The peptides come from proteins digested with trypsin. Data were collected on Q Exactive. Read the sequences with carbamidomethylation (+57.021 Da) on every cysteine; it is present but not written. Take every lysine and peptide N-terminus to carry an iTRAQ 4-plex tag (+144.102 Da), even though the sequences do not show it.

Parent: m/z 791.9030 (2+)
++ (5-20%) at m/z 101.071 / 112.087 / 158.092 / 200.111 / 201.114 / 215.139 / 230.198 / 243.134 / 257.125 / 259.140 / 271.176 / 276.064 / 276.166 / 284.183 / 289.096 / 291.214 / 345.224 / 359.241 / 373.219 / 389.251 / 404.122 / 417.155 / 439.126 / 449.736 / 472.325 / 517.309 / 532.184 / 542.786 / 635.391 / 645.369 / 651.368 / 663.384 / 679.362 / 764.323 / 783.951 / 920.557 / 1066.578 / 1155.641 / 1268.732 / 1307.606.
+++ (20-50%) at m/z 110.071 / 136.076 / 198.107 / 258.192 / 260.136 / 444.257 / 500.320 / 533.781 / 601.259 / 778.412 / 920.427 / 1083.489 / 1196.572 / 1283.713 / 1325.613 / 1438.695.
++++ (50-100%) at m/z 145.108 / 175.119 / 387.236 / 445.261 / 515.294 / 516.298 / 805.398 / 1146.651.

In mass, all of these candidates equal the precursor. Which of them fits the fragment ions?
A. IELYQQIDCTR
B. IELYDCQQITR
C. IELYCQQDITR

B - IELYDCQQITR.

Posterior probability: 99%
Peaks accounted for: Q immonium 101.07, R-NH3 immonium 112.09, Y immonium 136.08, cleaved tag 145.11, y(1)-NH3 158.09, y(1) 175.12, int IT 215.14, a(1) 230.20, int EL 243.13, int QQ 257.13, b(1) 258.19, y(2)-NH3 259.14, int DC 276.06, y(2) 276.17, int CQ 289.10, a(2) 359.24, b(2) 387.24, y(3) 389.25, int DCQ 404.12, int CQQ 417.16, int YDC 439.13, a(3) 472.33, b(3) 500.32, y(4) 517.31, int DCQQ 532.18, a(4) 635.39, y(5) 645.37, b(4) 663.38, b(5) 778.41, y(6) 805.40, y(7) 920.43, y(8) 1083.49, y(9) 1196.57, y(10)-H2O 1307.61, y(10) 1325.61